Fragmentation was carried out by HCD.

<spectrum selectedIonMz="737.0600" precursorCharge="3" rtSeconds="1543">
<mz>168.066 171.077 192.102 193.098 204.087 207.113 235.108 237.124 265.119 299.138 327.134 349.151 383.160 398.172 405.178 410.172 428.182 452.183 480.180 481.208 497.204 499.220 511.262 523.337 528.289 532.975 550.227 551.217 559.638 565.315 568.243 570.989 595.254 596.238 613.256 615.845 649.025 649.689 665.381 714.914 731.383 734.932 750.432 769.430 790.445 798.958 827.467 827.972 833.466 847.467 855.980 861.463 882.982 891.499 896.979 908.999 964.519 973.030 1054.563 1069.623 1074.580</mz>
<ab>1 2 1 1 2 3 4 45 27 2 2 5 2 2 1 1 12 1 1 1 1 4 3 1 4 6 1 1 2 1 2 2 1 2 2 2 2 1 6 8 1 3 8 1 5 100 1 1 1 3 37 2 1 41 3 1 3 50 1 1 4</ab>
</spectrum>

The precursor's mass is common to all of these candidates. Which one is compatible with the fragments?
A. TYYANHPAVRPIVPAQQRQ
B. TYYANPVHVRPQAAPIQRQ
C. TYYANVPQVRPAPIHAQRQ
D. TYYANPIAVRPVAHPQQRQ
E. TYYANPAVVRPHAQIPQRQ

Chosen: E (TYYANPAVVRPHAQIPQRQ).

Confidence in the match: confident
Ions assigned: [(207.113, "internal YA-CO"), (235.108, "internal YA"), (237.124, "a2"), (265.119, "b2"), (299.138, "internal YY-CO"), (327.134, "internal YY"), (349.151, "internal YAN"), (398.172, "internal YYA"), (410.172, "b3-H2O"), (428.182, "b3"), (481.208, "b4-H2O"), (499.220, "b4"), (511.262, "y4-NH3"), (523.337, "internal PAVVR"), (528.289, "y4"), (595.254, "b5-H2O"), (596.238, "b5-NH3"), (613.256, "b5"), (615.845, "y10^2+"), (649.025, "y17^3+"), (665.381, "y11^2+"), (714.914, "y12^2+"), (731.383, "precursor-NH3^3+"), (750.432, "y13^2+"), (769.430, "y6"), (790.445, "y14-NH3^2+"), (798.958, "y14^2+"), (847.467, "y15-NH3^2+"), (855.980, "y15^2+"), (882.982, "y16-NH3^2+"), (891.499, "y16^2+"), (964.519, "y17-NH3^2+"), (973.030, "y17^2+"), (1054.563, "y18^2+"), (1074.580, "y9")]